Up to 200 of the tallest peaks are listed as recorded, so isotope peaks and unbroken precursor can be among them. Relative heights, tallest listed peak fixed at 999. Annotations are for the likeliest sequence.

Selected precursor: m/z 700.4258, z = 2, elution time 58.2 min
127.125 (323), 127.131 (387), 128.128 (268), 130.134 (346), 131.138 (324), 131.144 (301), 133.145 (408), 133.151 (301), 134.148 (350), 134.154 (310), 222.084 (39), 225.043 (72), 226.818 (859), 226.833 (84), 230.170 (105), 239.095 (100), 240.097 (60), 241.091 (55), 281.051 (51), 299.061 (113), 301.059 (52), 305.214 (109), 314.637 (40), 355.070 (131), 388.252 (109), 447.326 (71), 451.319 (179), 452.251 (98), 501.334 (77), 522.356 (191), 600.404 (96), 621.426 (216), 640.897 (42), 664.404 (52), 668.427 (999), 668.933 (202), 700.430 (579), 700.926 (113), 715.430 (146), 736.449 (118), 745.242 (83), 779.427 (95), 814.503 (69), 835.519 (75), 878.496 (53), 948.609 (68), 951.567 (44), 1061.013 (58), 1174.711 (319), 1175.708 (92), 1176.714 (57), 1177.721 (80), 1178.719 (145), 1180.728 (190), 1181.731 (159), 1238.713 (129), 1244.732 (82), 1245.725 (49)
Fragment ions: 451.319 y1+ +K[TMTpro]; 522.356 y2+ +A; 621.426 y3+ +V; 736.449 y4+ +D; 835.519 y5+ +V; 948.609 y6+ +I; 452.251 b1+ +[TMTpro]-M[Oxidation]; 664.404 b3+ +IV; 779.427 b4+ +D; 878.496 b5+ +V; 501.334 b2-CH4SO+; 600.404 b3-CH4SO+; 715.430 b4-CH4SO+; 814.503 b5-CH4SO+; 668.427 p-CH4SO++; 700.430 p++; 305.214 cleaved tag; 127.125 reporter ion; 127.131 reporter ion; 128.128 reporter ion; 130.134 reporter ion; 131.138 reporter ion; 131.144 reporter ion; 133.145 reporter ion; 133.151 reporter ion; 134.148 reporter ion; 134.154 reporter ion; 668.933 p-CH4SO++ 13C; 700.926 p++ 13C
Top hit: [TMTpro]-M[Oxidation]IVDVAK[TMTpro] 50% / [TMTpro]-M[Oxidation]LVDVAK[TMTpro] 50%
The sequence fits with Ile and with Leu.
Neutral mass: 1398.837 Da

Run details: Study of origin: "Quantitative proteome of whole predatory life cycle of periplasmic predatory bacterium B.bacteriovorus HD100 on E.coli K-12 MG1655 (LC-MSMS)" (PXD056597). Species sampled: Bdellovibrio bacteriovorus HD100. Sample details: strain: HD100 and K-12 MG1655; material: cell pellet; genotype: wild type; medium: Ca/HEPES buffer. The digest was prepared with trypsin. MS instrument: Orbitrap Fusion Lumos.